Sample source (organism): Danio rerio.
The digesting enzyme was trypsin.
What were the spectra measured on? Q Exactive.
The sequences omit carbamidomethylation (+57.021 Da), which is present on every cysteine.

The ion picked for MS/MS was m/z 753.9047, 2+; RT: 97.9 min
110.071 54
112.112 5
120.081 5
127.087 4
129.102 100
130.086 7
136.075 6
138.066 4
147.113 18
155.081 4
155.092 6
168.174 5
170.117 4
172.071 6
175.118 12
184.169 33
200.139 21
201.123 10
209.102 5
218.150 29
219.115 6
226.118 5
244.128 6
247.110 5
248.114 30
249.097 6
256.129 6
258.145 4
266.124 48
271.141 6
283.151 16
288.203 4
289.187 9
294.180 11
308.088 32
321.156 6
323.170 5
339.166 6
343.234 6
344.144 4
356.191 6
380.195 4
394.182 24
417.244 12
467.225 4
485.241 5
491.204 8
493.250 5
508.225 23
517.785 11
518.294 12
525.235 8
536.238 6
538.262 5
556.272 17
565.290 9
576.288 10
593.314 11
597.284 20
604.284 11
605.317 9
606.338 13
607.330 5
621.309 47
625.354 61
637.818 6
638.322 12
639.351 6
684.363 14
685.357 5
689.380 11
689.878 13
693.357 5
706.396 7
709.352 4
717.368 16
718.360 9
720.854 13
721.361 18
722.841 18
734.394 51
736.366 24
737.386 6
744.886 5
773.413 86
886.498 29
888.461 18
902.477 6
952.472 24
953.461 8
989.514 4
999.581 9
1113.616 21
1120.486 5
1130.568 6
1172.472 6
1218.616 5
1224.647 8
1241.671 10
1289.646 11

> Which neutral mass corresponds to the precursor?
The value is 1505.795 Da, the product of (m/z − 1.00728) and 2.

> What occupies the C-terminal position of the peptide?
A, alanine.

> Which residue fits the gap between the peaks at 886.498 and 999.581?
Taking the difference yields 113.083, in agreement with leucine or isoleucine (L/I), residue mass 113.084.

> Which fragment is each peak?
m/z 218.150: y(2) +KA
m/z 289.187: y(3) +A
m/z 417.244: y(5) +GA
m/z 518.294: y(6) +T
m/z 605.317: y(7) +S
m/z 773.413: y(9) +PA
m/z 886.498: y(10) +I
m/z 999.581: y(11) +I
m/z 1113.616: y(12) +N
m/z 1241.671: y(13) +Q
m/z 689.878: y(14)(2+) +H
m/z 266.124: b(3) +GAH
m/z 394.182: b(4) +Q
m/z 508.225: b(5) +N
m/z 621.309: b(6) +I
m/z 734.394: b(7) +I
m/z 902.477: b(9) +PA
m/z 989.514: b(10) +S
m/z 1218.616: b(13) +TGA
m/z 1289.646: b(14) +A
m/z 200.139: y(2)-H2O
m/z 201.123: y(2)-NH3
m/z 1224.647: y(13)-NH3
m/z 248.114: b(3)-H2O
m/z 491.204: b(5)-NH3
m/z 604.284: b(6)-NH3
m/z 717.368: b(7)-NH3
m/z 1130.568: b(12)-NH3
m/z 565.290: b(12)-H2O(2+)
m/z 593.314: a(6)
m/z 706.396: a(7)
m/z 209.102: AH internal
m/z 256.129: PAS internal
m/z 356.191: QNI internal
m/z 493.250: HQNI internal
m/z 110.071: imm H

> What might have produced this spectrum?
GAHQNIIPASTGAAKA (99%)

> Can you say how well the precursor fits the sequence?
Error in ppm: -0.1 (calculated m/z 753.9048).

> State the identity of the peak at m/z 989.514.
The annotation at m/z 989.514 is b(10), which stands for the first 10 residues (GAHQNIIPAS), charge 1+.

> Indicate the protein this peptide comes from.
Glyceraldehyde-3-phosphate dehydrogenase 2 (gapdh-2, Q5MJ86), residues 201 to 216.

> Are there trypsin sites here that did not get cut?
After K15; 1 in total.